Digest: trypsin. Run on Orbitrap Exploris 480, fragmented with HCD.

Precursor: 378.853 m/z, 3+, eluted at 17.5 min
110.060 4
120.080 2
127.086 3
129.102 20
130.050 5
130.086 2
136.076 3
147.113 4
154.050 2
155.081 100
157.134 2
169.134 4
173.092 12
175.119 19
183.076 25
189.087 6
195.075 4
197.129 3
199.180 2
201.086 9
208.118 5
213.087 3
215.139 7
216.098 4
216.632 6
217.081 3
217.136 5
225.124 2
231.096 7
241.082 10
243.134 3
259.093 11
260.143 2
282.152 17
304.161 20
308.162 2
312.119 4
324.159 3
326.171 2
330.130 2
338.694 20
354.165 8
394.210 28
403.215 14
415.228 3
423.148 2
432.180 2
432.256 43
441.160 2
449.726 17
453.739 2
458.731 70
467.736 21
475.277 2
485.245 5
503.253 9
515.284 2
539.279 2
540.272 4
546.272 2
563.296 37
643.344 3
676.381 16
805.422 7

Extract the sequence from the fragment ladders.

Charge 3+ and m/z 378.853 put the neutral mass of the precursor at 1133.537 Da.

y fragments, read from the C-terminus, starting with one water and one proton (19.018):
y1 175.119: +156.101 = R
y2 304.161: +129.042 = E
y3 432.256: +128.095 = K
y4 563.296: +131.040 = M
y5 676.381: +113.085 = L/I
y6 805.422: +129.041 = E
MH+ - last y ion: 329.12 = an unresolved gap

b ladder from the N-terminus, baseline proton = 1.007:
b2 201.086: +200.079 = a gap that fits A + E (order open)
b3 330.130: +129.044 = E

Putting the steps together: (200.079 Da)EELMKER. This is not a full sequence. Leu and Ile weigh the same, so both are written L.

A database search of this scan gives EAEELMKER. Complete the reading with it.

200.079: EA, 200.080 by calculation
Calculated mass 1133.539 Da; observed 1133.537 Da.

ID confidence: high
Explained peaks:
y7-H2O^2 458.73
y3 432.26
y4 563.30
y6-H2O^2 394.21
b2-H2O 183.08
y7^2 467.74
y5^2 338.69
y2 304.16
y1 175.12
y4^2 282.15
y5 676.38
y6^2 403.22
a2 173.09
internal EE 259.09
internal EE-H2O 241.08
y8^2 503.25
b2 201.09
internal EL-CO 215.14
y6 805.42
internal EE-CO 231.10
y3^2 216.63
y3-NH3^2 208.12
b3-H2O 312.12
y3-NH3 415.23
internal EL 243.13
b3 330.13
y4-NH3 546.27
internal MK 260.14
internal EL-H2O 225.12
b4-H2O 441.16